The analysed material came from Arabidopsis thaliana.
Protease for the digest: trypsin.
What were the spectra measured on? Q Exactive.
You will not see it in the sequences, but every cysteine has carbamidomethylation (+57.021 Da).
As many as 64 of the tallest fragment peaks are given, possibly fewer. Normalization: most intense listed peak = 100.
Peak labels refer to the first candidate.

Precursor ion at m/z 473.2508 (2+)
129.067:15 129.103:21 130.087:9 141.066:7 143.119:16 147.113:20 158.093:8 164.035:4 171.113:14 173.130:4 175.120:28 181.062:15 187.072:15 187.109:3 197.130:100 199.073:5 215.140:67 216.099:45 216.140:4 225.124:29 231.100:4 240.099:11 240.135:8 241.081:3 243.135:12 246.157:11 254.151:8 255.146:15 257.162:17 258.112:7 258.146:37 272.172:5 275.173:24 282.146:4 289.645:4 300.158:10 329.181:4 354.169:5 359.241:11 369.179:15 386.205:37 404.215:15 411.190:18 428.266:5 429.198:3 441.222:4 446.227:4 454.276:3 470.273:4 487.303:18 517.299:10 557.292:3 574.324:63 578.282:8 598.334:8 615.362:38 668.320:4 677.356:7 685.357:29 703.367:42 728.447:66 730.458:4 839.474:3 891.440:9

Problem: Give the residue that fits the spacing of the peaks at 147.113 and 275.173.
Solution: The gap comes to 128.060. The residue that fits is glutamine (Q), residue mass 128.059.

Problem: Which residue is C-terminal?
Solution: Lysine (K).

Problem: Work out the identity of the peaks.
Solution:
m/z 129.103: y1-H2O
m/z 130.087: y1-NH3
m/z 143.119: internal-GL-CO
m/z 147.113: y1
m/z 171.113: internal-GL
m/z 187.072: internal-EG
m/z 215.140: a2
m/z 225.124: b2-H2O
m/z 243.135: b2
m/z 257.162: y2-H2O
m/z 258.146: y2-NH3
m/z 275.173: y2
m/z 282.146: internal-LEG-H2O
m/z 300.158: internal-LEG
m/z 354.169: b3-H2O
m/z 386.205: y3-H2O
m/z 404.215: y3
m/z 411.190: b4-H2O
m/z 429.198: b4
m/z 517.299: y4
m/z 557.292: y5-NH3
m/z 574.324: y5
m/z 685.357: y6-H2O
m/z 703.367: y6

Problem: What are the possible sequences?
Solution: ELEGLEQK - 99%

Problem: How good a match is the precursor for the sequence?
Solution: theoretical_mz=473.2480; error=+5.9 ppm.

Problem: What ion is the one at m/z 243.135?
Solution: The peak at m/z 243.135 is assigned to b2, which represents the first 2 residues (EL), charge 1+.

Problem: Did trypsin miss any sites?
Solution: No missed sites.

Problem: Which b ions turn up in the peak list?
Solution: b2 and b4.